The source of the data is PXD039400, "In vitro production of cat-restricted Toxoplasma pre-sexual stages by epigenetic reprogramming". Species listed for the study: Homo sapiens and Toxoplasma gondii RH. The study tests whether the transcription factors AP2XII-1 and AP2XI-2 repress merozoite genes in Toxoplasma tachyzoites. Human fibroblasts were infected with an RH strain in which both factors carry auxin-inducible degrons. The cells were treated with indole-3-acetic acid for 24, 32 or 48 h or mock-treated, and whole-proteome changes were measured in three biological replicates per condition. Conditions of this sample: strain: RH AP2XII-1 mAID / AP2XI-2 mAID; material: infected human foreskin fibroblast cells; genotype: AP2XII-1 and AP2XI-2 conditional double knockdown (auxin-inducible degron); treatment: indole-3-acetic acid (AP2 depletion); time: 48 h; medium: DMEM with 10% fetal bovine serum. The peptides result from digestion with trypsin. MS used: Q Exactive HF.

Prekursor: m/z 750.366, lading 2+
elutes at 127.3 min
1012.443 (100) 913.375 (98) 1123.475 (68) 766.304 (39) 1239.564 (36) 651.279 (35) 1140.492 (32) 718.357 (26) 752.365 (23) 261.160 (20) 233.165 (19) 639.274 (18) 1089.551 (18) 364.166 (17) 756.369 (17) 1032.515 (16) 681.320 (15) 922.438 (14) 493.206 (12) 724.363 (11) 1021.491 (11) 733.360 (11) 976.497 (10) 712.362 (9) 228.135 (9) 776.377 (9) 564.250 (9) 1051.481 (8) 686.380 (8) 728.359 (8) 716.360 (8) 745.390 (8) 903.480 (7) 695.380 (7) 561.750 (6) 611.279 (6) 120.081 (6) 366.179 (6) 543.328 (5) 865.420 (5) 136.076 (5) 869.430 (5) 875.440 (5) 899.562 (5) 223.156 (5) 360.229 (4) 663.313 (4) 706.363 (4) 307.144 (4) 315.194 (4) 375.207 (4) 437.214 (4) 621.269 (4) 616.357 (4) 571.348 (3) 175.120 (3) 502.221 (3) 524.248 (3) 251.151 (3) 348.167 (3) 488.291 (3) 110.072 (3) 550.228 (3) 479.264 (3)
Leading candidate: IFVQVFDSAEGC(cam)K
Certainty: 99%
Mods: carbamidomethylation on C12
Cleavages seen: 10 of 12
Species: Toxoplasma gondii
Precursor neutral mass: 1498.717 Da
Identified fragments: 120.081 = imm. F, 228.135 = VQ internal, 233.165 = a2, 261.160 = b2, 307.144 = y2, 360.229 = b3, 364.166 = y3, 488.291 = b4, 493.206 = y4, 561.750 = y10-H2O^2+, 564.250 = y5, 611.279 = y11-H2O^2+, 651.279 = y6, 766.304 = y7, 913.375 = y8, 1012.443 = y9, 1123.475 = y10-NH3, 1140.492 = y10, 1239.564 = y11